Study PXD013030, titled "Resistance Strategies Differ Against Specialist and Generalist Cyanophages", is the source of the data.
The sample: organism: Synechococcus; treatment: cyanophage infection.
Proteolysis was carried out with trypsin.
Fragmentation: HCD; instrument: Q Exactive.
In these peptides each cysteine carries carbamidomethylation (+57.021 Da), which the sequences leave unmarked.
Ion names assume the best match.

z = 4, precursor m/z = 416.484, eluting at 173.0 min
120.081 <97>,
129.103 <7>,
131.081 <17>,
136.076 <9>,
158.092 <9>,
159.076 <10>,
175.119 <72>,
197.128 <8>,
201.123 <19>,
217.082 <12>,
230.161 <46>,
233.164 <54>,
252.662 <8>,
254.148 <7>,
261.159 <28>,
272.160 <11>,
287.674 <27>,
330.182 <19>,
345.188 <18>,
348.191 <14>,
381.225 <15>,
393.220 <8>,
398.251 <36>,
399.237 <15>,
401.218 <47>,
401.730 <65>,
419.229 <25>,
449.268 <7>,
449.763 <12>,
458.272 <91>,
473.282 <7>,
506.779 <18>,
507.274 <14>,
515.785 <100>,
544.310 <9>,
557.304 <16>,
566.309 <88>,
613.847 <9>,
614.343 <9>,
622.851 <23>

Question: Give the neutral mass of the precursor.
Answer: 1661.907 Da; that is (m/z − 1.00728) times 4.

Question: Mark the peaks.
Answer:
175.119  y1 +R
230.161  y3^2+ +KR
287.674  y4^2+ +D
345.188  y5^2+ +D
401.730  y6^2+ +L
458.272  y7^2+ +L
515.785  y8^2+ +D
566.309  y9^2+ +T
622.851  y10^2+ +I
261.159  b2 +FI
348.191  b3 +S
419.229  b4 +A
158.092  y1-17
393.220  y6-17^2+
449.268  y7-18^2+
449.763  y7-17^2+
506.779  y8-18^2+
507.274  y8-17^2+
613.847  y10-18^2+
614.343  y10-17^2+
330.182  b3-18
401.218  b4-18
233.164  a2
131.081  SA-28 internal
159.076  SA internal
201.123  IS internal
217.082  TD internal
254.148  ISA-18 internal
272.160  ISA internal
120.081  immonium F

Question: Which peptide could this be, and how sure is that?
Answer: FISAITDLLDDKRR
Certainty: secure

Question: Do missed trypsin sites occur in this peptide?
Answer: The enzyme failed to cut after K12 and R13, giving a count of 2.